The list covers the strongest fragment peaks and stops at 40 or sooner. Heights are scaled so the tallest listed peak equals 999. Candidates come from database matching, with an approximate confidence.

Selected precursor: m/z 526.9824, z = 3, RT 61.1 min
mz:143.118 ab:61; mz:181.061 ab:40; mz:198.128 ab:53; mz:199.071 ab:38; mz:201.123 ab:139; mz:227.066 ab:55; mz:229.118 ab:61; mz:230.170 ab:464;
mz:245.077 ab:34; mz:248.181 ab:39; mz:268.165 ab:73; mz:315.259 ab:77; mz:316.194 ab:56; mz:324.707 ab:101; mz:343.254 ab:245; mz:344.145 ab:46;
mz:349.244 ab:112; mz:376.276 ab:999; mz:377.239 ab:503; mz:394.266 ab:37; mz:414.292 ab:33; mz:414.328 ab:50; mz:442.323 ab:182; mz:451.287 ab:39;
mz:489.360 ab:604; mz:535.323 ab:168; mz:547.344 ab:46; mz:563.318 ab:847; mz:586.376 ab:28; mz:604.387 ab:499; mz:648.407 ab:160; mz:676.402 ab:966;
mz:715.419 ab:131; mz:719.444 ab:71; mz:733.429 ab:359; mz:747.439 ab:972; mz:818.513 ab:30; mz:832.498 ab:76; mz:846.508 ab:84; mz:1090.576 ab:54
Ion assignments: 201.123 internal VE-CO | 227.066 internal ED-H2O | 229.118 internal VE | 230.170 tag ion | 245.077 internal ED | 344.145 internal VED | 349.244 a1 | 376.276 y1 | 377.239 b1 | 489.360 y2 | 535.323 a2 | 563.318 b2 | 586.376 y3-H2O | 604.387 y3 | 648.407 a3 | 676.402 b3 | 715.419 y4-H2O | 719.444 a4 | 733.429 y4 | 747.439 b4 | 818.513 a5 | 832.498 y5 | 846.508 b5 | 1090.576 b7
ID: [TMT6plex]-FWLAVEDLK[TMT6plex]
Confidence: 0.99
Modifications: a TMT 6/10/11-plex tag on the N-terminus and a TMT 6/10/11-plex tag on K9
Chemical formula: C71[13C]8H121N13[15N]2O18
Calculated monoisotopic mass: 1577.9223 Da
Mass error: +1.9 ppm
Matched intensity: 86%
Backbone bonds with an ion: 8 of 8
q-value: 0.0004
From protein: Regulator of G-protein signaling 7 (Rgs7, P49803)
Protein positions: 362-370
Protein's organism: Rattus norvegicus
Order taken from the database: none

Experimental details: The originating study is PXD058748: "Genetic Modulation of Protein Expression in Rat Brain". The biological material was derived from Rattus norvegicus. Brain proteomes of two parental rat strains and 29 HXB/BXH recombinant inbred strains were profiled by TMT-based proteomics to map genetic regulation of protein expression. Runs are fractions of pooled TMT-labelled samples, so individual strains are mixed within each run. Recorded for this sample: material: whole brain. The proteins underwent trypsin digestion. Instrument: Orbitrap Fusion, HCD.